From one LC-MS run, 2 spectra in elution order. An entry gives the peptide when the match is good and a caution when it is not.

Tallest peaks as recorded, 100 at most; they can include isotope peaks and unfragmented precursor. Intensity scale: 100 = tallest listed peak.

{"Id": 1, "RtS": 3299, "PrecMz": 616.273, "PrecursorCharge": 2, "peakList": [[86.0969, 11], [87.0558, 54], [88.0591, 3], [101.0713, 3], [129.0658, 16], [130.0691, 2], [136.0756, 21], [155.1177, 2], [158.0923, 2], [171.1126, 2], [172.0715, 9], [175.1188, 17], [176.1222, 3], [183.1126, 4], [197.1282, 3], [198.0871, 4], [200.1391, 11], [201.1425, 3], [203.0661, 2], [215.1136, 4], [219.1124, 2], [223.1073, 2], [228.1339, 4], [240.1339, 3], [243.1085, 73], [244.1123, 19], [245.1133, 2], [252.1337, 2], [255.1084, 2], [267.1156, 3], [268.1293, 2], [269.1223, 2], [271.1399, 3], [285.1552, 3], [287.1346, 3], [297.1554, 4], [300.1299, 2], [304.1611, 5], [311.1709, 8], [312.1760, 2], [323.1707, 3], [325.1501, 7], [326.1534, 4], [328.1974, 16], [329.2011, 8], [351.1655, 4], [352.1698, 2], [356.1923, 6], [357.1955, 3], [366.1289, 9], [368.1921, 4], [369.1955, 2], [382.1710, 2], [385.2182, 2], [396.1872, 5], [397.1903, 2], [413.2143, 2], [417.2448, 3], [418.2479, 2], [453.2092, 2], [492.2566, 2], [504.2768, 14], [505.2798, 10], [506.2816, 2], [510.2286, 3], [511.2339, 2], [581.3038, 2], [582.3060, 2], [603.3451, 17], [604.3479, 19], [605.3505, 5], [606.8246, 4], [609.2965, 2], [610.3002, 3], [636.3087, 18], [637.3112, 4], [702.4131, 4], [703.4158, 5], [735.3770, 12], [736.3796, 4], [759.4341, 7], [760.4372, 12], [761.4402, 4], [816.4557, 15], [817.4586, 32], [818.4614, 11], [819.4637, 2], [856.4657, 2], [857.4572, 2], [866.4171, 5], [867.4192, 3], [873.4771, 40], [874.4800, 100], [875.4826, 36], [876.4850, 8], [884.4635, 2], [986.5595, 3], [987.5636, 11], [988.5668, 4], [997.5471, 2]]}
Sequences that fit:
1. SDYMVGSYGPR, probability 90%
Peak labels:
136.0756: imm(Y)
158.0923: y1-NH3
175.1188: y1
176.1222: y1 isotope
203.0661: b2
366.1289: b3
368.1921: y7++
492.2566: y4
636.3087: y6
637.3112: y6 isotope
735.3770: y7
736.3796: y7 isotope
866.4171: y8
867.4192: y8 isotope

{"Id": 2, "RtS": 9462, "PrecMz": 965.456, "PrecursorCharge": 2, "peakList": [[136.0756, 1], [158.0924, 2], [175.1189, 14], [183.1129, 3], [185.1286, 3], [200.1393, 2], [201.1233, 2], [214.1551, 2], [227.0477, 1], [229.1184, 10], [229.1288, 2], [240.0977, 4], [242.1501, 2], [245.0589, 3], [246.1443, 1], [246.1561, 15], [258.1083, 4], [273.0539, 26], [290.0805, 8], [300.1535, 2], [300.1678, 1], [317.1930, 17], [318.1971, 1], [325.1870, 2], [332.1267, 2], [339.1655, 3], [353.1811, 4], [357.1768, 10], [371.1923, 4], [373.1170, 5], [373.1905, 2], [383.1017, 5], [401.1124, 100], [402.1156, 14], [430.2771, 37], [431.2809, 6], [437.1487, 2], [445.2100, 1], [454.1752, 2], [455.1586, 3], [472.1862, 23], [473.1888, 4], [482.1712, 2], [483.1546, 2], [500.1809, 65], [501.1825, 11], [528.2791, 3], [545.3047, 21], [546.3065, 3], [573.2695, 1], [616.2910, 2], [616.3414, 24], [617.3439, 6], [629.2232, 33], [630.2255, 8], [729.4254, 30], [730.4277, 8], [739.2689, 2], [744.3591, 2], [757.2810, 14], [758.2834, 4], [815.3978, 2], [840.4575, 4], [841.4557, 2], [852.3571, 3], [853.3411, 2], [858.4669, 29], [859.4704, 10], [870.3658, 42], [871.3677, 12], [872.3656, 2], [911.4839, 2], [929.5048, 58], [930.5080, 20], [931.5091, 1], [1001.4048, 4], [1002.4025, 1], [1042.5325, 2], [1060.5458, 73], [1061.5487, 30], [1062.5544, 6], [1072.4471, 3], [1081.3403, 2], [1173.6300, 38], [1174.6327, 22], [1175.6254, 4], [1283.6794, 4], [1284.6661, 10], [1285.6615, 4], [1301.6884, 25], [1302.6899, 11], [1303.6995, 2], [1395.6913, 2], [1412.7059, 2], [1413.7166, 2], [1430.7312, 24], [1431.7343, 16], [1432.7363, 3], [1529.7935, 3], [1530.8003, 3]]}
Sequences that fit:
1. C(pyrocam)EQVEQLMAELADLAAR, probability 75%
Peak labels:
158.0924: y1-NH3
175.1189: y1
185.1286: int. LA
201.1233: int. VE-CO
214.1551: int. QL-CO
229.1184: int. VE
229.1288: y2-NH3
240.0977: int. EQ-H2O
242.1501: int. QL
245.0589: a2
246.1561: y2
258.1083: int. EQ
273.0539: b2
300.1535: int. LAD
300.1678: y3-NH3
317.1930: y3
318.1971: y3 isotope
332.1267: int. MAE
339.1655: int. EQV-H2O
353.1811: int. EQL-H2O
357.1768: int. EQV
371.1923: int. EQL
373.1170: a3
373.1905: int. QLM
383.1017: b3-H2O
401.1124: b3
402.1156: b3 isotope
430.2771: y4
431.2809: y4 isotope
445.2100: int. LMAE
472.1862: a4
473.1888: a4 isotope
482.1712: b4-H2O
483.1546: b4-NH3
500.1809: b4
501.1825: b4 isotope
528.2791: y5-NH3
545.3047: y5
546.3065: y5 isotope
616.3414: y6
617.3439: y6 isotope
629.2232: b5
630.2255: b5 isotope
729.4254: y7
730.4277: y7 isotope
739.2689: b6-H2O
757.2810: b6
758.2834: b6 isotope
840.4575: y8-H2O
841.4557: y8-H2O isotope
852.3571: b7-H2O
853.3411: b7-NH3
858.4669: y8
859.4704: y8 isotope
870.3658: b7
871.3677: b7 isotope
872.3656: b7 2nd isotope
929.5048: y9
930.5080: y9 isotope
931.5091: y9 2nd isotope
1001.4048: b8
1002.4025: b8 isotope
1042.5325: y10-H2O
1060.5458: y10
1061.5487: y10 isotope
1062.5544: y10 2nd isotope
1072.4471: b9
1173.6300: y11
1174.6327: y11 isotope
1283.6794: y12-H2O
1284.6661: y12-NH3
1285.6615: y12-NH3 isotope
1301.6884: y12
1302.6899: y12 isotope
1303.6995: y12 2nd isotope
1413.7166: y13-NH3
1430.7312: y13
1431.7343: y13 isotope
1432.7363: y13 2nd isotope
1529.7935: y14
1530.8003: y14 isotope

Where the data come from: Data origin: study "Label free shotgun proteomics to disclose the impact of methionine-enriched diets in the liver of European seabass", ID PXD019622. Sample origin: Dicentrarchus labrax. The sample: material: liver; time: 85 days of feeding. Digestion of the proteins employed trypsin. Acquired on Q Exactive.